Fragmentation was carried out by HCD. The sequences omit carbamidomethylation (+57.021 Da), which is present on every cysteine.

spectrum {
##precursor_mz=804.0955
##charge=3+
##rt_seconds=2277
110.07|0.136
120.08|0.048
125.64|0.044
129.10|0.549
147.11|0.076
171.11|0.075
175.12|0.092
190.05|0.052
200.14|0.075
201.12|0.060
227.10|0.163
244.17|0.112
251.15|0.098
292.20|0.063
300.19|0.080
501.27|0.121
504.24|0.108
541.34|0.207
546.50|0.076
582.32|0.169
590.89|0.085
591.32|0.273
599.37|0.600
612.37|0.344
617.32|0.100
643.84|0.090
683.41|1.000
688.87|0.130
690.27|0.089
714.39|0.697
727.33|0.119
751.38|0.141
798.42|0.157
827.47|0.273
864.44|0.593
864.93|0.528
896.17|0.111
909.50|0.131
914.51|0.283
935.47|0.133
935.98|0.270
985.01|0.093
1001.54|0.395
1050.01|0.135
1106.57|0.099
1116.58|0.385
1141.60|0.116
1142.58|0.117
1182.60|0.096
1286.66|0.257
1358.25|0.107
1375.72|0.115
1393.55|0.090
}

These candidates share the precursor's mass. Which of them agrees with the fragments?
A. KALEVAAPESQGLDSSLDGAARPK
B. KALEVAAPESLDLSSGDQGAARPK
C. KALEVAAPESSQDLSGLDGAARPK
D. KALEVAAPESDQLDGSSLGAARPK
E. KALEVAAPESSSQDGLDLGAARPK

A; KALEVAAPESQGLDSSLDGAARPK. Matching b and y ions: 23 for A, 14 for B, 16 for C, 14 for D and 15 for E.

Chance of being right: 99%
Explained peaks: 129.10 (y1-H2O), 147.11 (y1), 171.11 (internal VA), 200.14 (b2), 201.12 (internal SL), 227.10 (internal PE), 244.17 (y2), 300.19 (y6++), 501.27 (y10++), 541.34 (b5), 591.32 (b12++), 599.37 (y6), 612.37 (b6), 643.84 (y13++), 683.41 (b7), 714.39 (y7), 751.38 (y15++), 798.42 (prec-NH3+++), 827.47 (y8), 864.44 (y17++), 909.50 (b9), 914.51 (y9), 935.47 (y19++), 935.98 (y19++ M+1), 985.01 (y20++), 1001.54 (y10), 1106.57 (b11-H2O), 1116.58 (y11), 1141.60 (y23++), 1286.66 (y13)